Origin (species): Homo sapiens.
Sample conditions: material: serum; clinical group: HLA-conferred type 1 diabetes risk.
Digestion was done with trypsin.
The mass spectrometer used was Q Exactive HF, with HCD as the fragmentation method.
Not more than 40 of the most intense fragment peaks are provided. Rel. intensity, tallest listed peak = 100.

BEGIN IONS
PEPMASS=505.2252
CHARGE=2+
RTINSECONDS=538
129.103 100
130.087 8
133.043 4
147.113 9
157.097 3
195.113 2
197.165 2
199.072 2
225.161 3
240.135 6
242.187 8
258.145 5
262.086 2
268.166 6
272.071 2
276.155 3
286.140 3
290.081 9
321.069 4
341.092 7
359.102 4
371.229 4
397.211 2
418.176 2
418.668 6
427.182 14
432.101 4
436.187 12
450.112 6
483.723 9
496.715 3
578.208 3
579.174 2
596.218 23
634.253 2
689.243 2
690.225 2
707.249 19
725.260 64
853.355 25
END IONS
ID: [+43.0058]-IKEC[+57.0215]C[+57.0215]EK (about even); [+43.0058]-LKEC[+57.0215]C[+57.0215]EK (about even)
Precursor neutral mass: 1008.436 Da
Interpreted peaks (top candidate):
129.103  a1
130.087  y1-NH3
133.043  imm C(cam)
147.113  y1
157.097  b1
258.145  y2-H2O
262.086  int(EC[+57.0215]-CO)
268.166  b2-NH3
272.071  int(EC[+57.0215]-H2O)
276.155  y2
290.081  int(EC[+57.0215])
321.069  int(C[+57.0215]C[+57.0215])
397.211  b3-NH3
418.176  y3-H2O
418.668  y6-NH3^2
427.182  y6^2
432.101  int(EC[+57.0215]C[+57.0215]-H2O)
436.187  y3
450.112  int(EC[+57.0215]C[+57.0215])
496.715  parent-NH3^2
578.208  y4-H2O
596.218  y4
707.249  y5-H2O
725.260  y5
853.355  y6